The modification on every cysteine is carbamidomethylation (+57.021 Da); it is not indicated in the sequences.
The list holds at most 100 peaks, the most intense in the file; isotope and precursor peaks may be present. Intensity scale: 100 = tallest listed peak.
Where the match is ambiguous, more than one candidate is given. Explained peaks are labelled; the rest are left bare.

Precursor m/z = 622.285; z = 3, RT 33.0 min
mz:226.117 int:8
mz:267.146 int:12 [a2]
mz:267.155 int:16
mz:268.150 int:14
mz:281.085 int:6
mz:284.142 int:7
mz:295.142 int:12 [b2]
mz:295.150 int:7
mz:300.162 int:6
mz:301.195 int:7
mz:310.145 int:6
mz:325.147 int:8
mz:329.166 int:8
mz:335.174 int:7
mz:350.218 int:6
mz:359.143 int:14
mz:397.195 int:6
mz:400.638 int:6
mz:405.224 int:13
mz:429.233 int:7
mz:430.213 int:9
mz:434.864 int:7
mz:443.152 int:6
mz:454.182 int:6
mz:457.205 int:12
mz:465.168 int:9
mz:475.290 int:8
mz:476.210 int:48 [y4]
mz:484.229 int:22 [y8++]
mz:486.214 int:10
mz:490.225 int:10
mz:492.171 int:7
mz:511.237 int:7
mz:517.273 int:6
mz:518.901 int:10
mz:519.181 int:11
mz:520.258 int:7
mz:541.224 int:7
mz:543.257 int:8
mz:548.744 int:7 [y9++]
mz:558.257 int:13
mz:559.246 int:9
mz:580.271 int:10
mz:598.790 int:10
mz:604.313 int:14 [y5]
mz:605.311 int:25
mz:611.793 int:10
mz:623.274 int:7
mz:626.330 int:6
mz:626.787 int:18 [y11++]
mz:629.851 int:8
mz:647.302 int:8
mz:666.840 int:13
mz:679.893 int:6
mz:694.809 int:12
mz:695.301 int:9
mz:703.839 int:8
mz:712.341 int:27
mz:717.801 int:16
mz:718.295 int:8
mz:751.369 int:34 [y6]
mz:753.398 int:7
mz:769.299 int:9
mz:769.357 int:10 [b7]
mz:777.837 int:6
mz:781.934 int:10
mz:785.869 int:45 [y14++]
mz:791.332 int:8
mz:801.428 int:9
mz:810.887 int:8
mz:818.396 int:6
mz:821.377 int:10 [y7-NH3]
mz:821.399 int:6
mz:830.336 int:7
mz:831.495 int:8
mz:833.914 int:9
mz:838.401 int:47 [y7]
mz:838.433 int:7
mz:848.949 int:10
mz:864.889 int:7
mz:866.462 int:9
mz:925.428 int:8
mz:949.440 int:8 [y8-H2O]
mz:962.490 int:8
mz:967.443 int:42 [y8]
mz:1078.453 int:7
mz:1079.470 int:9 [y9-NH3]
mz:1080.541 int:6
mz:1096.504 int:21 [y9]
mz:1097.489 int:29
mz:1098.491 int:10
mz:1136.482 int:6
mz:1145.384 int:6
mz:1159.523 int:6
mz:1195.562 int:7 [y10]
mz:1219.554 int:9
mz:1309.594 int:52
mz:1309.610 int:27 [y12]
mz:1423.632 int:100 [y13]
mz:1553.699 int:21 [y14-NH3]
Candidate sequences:
- FFFNGGVEESFKGEDR (99%)
Chemical formula: C85H117N21O27; Theoretical neutral mass: 1863.8428 Da; Explained intensity: 40%; Protein: 2,3-bisphosphoglycerate-independent phosphoglycerate mutase (gpmI, Q8XDE9); Organism: Escherichia coli; Cleavage: one end was not made by the enzyme; Residues whose order the peaks leave open: G13-R16

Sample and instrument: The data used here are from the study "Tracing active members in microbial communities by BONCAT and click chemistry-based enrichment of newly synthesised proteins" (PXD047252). The study's record names Saccharomyces cerevisiae and Escherichia coli str. K-12 substr. W3110. Sample conditions: extract: newly synthesised protein eluate (amino acid-blocked streptavidin beads). Enzymatic digestion was performed using trypsin. Instrument for these spectra: Bruker Daltonics timsTOF series.